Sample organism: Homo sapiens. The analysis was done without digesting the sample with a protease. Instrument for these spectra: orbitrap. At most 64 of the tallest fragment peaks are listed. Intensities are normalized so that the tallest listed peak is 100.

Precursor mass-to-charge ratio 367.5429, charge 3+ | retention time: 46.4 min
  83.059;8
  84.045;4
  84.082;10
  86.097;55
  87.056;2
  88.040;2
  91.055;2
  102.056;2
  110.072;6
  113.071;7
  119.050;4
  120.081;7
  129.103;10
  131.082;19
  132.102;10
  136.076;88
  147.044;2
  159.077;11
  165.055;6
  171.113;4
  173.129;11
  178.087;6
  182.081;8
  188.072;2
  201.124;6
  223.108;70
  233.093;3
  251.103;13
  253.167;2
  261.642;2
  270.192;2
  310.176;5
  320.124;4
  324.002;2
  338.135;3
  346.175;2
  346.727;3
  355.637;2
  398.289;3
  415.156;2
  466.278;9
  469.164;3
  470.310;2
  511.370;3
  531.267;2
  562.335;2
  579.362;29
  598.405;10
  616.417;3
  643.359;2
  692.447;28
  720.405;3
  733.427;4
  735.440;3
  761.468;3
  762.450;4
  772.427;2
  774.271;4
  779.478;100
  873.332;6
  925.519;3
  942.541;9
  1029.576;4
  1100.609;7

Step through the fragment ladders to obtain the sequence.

Precursor m/z = 367.5429, charge = 3+, neutral mass = 1099.607 Da.

In the y series, reading runs from the C-terminus and begins at water plus a proton (19.018):
y1 182.081: +163.063 = Y
y2 310.176: +128.095 = K
y3 466.278: +156.102 = R
y4 579.362: +113.084 = L/I
y5 692.447: +113.085 = L/I
y6 779.478: +87.031 = S
y7 942.541: +163.063 = Y
y8 1029.576: +87.035 = S
What remains between the final y ion and the whole peptide (MH+)? 71.04 = A

The spectrum is assigned to ASYSLIRKY, calculated mass 1099.603 Da. Caveat: nothing in these steps tells L from I.

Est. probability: 99%
Annotation:
182.081,y1
310.176,y2
466.278,y3
579.362,y4
692.447,y5
346.727,y5^2
779.478,y6
942.541,y7
1029.576,y8
159.077,b2
562.335,y4-NH3
761.468,y6-H2O
762.450,y6-NH3
925.519,y7-NH3
131.082,a2
1100.609,p
173.129,SL-CO internal
201.124,SL internal
223.108,SY-CO internal
233.093,SY-H2O internal
251.103,SY internal
270.192,IR internal
320.124,SYS-H2O internal
338.135,SYS internal
398.289,IRK internal
470.310,SLIR internal
511.370,LIRK internal
84.082,immonium K-NH3
86.097,immonium L/I
136.076,immonium Y